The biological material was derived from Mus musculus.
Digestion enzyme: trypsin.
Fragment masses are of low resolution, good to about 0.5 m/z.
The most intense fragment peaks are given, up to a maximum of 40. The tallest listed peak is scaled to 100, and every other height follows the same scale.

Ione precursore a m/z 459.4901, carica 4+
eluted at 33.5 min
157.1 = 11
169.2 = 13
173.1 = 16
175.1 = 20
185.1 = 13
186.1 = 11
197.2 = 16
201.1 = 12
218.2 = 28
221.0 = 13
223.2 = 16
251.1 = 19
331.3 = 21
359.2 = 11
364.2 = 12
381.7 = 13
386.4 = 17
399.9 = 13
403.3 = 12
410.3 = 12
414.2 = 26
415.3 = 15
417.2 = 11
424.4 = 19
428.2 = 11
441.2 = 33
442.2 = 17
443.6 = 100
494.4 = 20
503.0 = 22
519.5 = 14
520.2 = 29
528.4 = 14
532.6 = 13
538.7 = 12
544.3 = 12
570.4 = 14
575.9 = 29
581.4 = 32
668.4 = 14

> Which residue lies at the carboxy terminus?
The residue is lysine (K).

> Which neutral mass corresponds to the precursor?
1833.931 Da [(m/z − 1.00728) × 4].

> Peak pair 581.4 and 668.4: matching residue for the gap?
Observed 87.0, residue mass 87.0, matched to serine (S).

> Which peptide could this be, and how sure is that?
KKALSSM(ox)GANYSSYLAK
Assignment confidence: high
Competing matches: nothing close

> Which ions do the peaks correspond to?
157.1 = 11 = ?
169.2 = 13 = ?
173.1 = 16 = ?
175.1 = 20 = ?
185.1 = 13 = ?
186.1 = 11 = ?
197.2 = 16 = ?
201.1 = 12 = ?
218.2 = 28 = y2
221.0 = 13 = ?
223.2 = 16 = ?
251.1 = 19 = ?
331.3 = 21 = y3
359.2 = 11 = ?
364.2 = 12 = ?
381.7 = 13 = ?
386.4 = 17 = ?
399.9 = 13 = ?
403.3 = 12 = ?
410.3 = 12 = b8(2+)
414.2 = 26 = ?
415.3 = 15 = ?
417.2 = 11 = ?
424.4 = 19 = b4-NH3
428.2 = 11 = ?
441.2 = 33 = ?
442.2 = 17 = ?
443.6 = 100 = ?
494.4 = 20 = y4
503.0 = 22 = b10(2+)
519.5 = 14 = ?
520.2 = 29 = ?
528.4 = 14 = b5
532.6 = 13 = ?
538.7 = 12 = ?
544.3 = 12 = ?
570.4 = 14 = ?
575.9 = 29 = ?
581.4 = 32 = y5
668.4 = 14 = y6

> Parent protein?
Troponin T, fast skeletal muscle (Tnnt3, Q9QZ47), residues 158 to 174.

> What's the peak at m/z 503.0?
The signal at m/z 503.0 corresponds to b10(2+), namely the first 10 residues (KKALSSMGAN), charge 2+.

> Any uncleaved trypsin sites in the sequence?
Missed cleavage count: 2; located after K1 and K2.